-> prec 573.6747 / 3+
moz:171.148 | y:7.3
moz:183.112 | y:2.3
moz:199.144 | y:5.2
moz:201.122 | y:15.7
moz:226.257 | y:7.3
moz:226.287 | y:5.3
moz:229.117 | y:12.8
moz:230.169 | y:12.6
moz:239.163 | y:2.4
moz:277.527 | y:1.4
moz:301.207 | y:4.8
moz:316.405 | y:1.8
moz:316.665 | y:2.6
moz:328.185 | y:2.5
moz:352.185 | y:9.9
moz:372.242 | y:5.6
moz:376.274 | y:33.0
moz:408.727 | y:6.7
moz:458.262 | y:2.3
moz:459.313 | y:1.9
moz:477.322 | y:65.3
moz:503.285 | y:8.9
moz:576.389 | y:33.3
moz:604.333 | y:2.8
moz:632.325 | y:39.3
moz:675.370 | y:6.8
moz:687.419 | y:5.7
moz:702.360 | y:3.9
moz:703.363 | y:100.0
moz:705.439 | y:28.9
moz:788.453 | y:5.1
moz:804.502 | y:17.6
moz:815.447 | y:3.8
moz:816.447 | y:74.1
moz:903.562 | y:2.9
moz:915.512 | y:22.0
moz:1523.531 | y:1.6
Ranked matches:
1. [TMT6plex]-AAMEALVVEVTK[TMT6plex]: 0.99
Mods: a TMT 6/10/11-plex tag on the N-terminus and a TMT 6/10/11-plex tag on K12 | Theoretical neutral mass: 1718.0054 Da | Mass error: -1.8 ppm | Explained intensity: 92% | Bonds covered: 11 of 11 | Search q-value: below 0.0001 | From protein: ATP-dependent RNA helicase A (DHX9, Q08211) | Protein positions: 1105-1116 | Taxon: Homo sapiens | Precursor neutral mass: 1718.002 Da | Residues whose order the peaks leave open: none
Marked peaks:
y1: 376.27
y2: 477.32
y2++: 239.16
y3: 576.39
y4: 705.44
y5: 804.50
y6: 903.56
b1: 301.21
b2: 372.24
b3: 503.29
b4: 632.33
b5: 703.36
b6: 816.45
b7: 915.51
y2-H2O: 459.31
y4-H2O: 687.42
a4: 604.33
a5: 675.37
a6: 788.45
internal-VV-CO: 171.15
internal-VT-H2O: 183.11
internal-VV: 199.14
internal-VT: 201.12
internal-VE: 229.12
internal-VVE: 328.19
whole tag: 230.17

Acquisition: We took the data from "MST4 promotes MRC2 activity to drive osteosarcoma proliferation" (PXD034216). The analysed material came from Homo sapiens. Sample conditions: strain: SaOS-2; material: osteosarcoma cells; tmt mix: MST4 overexpression and empty vector control, three replicates each. Proteolysis was carried out with trypsin. The instrument was Orbitrap Fusion, and the fragmentation method was HCD.